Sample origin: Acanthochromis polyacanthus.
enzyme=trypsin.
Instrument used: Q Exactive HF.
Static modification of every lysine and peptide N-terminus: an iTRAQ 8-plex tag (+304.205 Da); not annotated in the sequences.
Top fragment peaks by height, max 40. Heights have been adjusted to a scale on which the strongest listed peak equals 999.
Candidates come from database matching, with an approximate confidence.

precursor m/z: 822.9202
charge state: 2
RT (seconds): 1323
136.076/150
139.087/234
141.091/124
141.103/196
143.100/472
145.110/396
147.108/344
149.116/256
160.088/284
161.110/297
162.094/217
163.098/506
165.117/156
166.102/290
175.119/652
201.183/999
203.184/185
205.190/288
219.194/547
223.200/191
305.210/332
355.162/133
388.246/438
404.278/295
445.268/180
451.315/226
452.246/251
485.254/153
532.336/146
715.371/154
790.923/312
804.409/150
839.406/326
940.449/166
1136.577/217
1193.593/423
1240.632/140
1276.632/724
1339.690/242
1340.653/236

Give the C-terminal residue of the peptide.
Arginine, written R.

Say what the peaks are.
136.076 is imm Y, 175.119 is y1, 305.210 is intact tag, 445.268 is b2-CH4SO, 452.246 is b1, 485.254 is y3, 790.923 is parent-CH4SO²⁺, 839.406 is y6, 940.449 is y7, 1136.577 is y9, 1193.593 is y10

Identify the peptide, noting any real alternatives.
M(ox)GPVTPQEFYR 99%

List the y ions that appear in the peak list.
y1, y3, y6, y7, y9 and y10.

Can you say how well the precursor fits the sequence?
Calculated m/z: 822.9215; error: -1.6 ppm.

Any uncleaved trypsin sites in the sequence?
No missed cleavages.

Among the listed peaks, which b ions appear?
b1.